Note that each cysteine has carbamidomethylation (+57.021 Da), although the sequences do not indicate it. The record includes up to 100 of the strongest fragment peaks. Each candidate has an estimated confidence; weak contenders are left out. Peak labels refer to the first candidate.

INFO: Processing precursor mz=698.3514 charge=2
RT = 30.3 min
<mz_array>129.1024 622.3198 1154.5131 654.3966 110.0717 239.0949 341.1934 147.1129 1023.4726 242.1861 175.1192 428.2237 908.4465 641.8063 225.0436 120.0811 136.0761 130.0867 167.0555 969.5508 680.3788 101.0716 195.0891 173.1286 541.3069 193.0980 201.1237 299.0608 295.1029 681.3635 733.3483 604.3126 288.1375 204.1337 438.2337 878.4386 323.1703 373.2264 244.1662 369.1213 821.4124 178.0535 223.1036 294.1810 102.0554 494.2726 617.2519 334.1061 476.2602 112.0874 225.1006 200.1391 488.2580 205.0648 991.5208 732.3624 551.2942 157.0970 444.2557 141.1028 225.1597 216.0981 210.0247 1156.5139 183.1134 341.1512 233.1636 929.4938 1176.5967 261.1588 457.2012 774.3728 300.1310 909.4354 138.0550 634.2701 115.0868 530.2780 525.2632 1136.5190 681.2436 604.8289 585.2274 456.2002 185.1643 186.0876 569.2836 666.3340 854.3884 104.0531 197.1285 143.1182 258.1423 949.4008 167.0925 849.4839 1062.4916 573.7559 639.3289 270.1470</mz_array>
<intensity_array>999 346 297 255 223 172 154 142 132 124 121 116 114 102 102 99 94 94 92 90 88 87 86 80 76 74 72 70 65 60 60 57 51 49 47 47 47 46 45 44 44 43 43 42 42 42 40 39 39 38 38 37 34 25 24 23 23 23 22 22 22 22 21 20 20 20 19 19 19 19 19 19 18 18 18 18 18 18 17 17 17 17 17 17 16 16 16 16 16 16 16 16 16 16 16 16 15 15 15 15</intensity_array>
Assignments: 101.0716 (imm. Q) | 104.0531 (imm. M) | 120.0811 (imm. F) | 129.1024 (y1-H2O) | 130.0867 (y1-NH3) | 147.1129 (y1) | 225.1597 (b2-NH3) | 242.1861 (b2) | 294.1810 (y2) | 334.1061 (int(MDS)) | 373.2264 (b3) | 438.2337 (y4) | 488.2580 (b4) | 525.2632 (y5) | 604.3126 (y6-H2O) | 622.3198 (y6) | 641.8063 (y12²⁺) | 732.3624 (y7-H2O) | 733.3483 (y7-NH3) | 774.3728 (b7) | 821.4124 (y8) | 908.4465 (y9) | 1023.4726 (y10) | 1154.5131 (y11)
Rank 1: LKMDSAQPSGSFK
How sure: very high
Other candidates: n/a
PTMs: none
Precursor error: +1.3 ppm
Matched intensity: 46%
Taxon: Homo sapiens
Observed mass: 1394.688 Da

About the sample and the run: The sample is from Homo sapiens. The study tests whether extracting human tissue proteins with Triton X-100/TBS buffer, enriching low-abundance proteins with ProteoMiner and fractionating peptides helps find 'missing proteins' not yet confirmed by mass spectrometry. Bladder, colon, kidney and liver tissues were each analysed as many peptide fractions. Candidates were then checked by PRM. Peptide fragmentation: HCD.